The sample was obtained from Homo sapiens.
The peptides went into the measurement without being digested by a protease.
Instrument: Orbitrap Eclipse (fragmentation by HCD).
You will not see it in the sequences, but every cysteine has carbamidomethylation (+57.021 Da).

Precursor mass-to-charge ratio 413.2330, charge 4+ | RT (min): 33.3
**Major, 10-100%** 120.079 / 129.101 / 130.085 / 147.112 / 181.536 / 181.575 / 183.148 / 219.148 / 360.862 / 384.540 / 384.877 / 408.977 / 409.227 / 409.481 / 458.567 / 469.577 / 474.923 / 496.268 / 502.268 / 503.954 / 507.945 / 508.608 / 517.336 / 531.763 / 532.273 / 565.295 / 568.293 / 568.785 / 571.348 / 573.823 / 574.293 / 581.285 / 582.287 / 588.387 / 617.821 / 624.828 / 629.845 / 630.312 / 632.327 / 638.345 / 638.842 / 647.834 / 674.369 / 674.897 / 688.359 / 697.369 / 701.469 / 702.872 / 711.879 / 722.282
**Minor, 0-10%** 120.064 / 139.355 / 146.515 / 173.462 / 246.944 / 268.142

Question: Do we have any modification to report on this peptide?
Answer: No, there is none to report.

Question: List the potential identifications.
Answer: KVFERCELARTLK (very strong)

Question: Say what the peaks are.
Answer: 711.879 y11^2, 120.079 Imm-F, 129.101 y1-H2O, 409.227 precursor-NH3^4+i, 474.923 y11^3, 507.945 y12^3, 638.842 y10^2+i, 409.481 precursor-NH3^4+2i, 408.977 precursor-NH3^4, 638.345 y10^2, 130.085 y1-NH3, 147.112 y1, 702.872 y11-H2O^2, 573.823 y9^2, 531.763 b8^2, 588.387 y5, 701.469 y6, 571.348 y5-NH3, 517.336 y4

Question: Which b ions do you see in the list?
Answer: b8.

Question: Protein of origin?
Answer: Lysozyme C (LYZ, P61626), residues 19 to 31.

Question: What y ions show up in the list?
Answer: y1, y4, y5, y6, y9, y10, y11 and y12.